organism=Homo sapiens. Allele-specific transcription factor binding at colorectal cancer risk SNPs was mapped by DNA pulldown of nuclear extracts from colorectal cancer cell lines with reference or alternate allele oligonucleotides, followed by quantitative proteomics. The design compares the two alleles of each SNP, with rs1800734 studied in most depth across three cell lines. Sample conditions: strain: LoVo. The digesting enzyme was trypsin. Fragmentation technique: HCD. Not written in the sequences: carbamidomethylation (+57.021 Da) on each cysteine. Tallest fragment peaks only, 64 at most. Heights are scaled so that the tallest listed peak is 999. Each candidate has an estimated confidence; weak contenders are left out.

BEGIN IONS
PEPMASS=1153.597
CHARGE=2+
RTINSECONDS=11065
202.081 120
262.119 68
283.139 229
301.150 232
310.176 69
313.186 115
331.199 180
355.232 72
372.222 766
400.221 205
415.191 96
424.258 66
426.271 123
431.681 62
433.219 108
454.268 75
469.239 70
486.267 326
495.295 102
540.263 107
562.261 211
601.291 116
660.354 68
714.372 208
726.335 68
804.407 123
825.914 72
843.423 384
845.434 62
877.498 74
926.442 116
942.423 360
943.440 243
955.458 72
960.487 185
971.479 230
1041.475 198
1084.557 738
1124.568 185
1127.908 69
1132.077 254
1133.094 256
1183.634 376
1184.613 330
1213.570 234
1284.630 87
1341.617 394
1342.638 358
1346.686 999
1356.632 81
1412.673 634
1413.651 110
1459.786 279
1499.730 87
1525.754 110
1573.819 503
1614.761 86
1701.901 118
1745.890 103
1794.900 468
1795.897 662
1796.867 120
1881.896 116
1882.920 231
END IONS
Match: NSVNFK[Carbamyl]NIYVLQELDNPGAK
Probability correct: 99%
Other contenders: nothing close
Modified residues: carbamylation on K6
Formula: C102H160N28O33
Monoisotopic mass: 2305.1703 Da
Matched intensity: 45%
Cleavages seen: 15 of 19
Observed mass: 2305.179 Da
Annotated peaks:
b2: 202.081
int(NF): 262.119
b3-H2O: 283.139
b3: 301.150
y4: 372.222
b4: 415.191
int(NFK[Carbamyl]): 433.219
y5-NH3: 469.239
y5: 486.267
b5: 562.261
y6: 601.291
y7: 714.372
y8: 843.423
b8: 960.487
y9: 971.479
y10: 1084.557
y11: 1183.634
y12: 1346.686
y13: 1459.786
y14: 1573.819